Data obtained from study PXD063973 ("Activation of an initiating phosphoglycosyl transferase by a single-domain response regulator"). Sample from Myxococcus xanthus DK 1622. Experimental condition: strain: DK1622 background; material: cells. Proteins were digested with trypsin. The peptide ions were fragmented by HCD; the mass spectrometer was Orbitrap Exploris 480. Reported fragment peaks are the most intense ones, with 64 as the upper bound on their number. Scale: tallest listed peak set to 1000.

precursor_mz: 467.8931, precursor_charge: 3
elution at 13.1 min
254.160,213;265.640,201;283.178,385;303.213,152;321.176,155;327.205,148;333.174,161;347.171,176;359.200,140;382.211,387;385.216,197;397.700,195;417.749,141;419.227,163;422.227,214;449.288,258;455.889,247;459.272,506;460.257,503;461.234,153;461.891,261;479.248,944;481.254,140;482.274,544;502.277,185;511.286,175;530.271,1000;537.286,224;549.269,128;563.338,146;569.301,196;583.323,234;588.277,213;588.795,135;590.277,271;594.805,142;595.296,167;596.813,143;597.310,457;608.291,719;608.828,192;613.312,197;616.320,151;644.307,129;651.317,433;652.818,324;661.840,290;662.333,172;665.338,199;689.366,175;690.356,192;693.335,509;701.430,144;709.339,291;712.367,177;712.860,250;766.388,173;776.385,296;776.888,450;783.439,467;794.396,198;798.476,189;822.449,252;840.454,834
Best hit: PRFEYTEGTSSK, 99%
Monoisotopic mass: 1400.6572 Da
Precursor error: +0.2 ppm
Explained intensity: 38%
Cleavages seen: 8 of 11
Protein: WGR domain protein (MXAN_2891, Q1D8C1)
Location: 2-13
Precursor neutral mass: 1400.657 Da
Residues whose order the peaks leave open: F3-E4, S10-K12
Fragment annotation: 254.160: b2+, 265.640: b4++, 321.176: y3+, 347.171: b5++, 397.700: b6++, 422.227: y4+, 461.234: y5-H2O+, 461.891: precursor-H2O+++, 479.248: y5+, 502.277: a4+, 530.271: b4+, 590.277: y6-H2O+, 608.291: y6+, 644.307: y11-NH3++, 652.818: y11++, 665.338: a5+, 693.335: b5+, 709.339: y7+, 766.388: a6+, 776.385: b6-H2O+, 794.396: b6+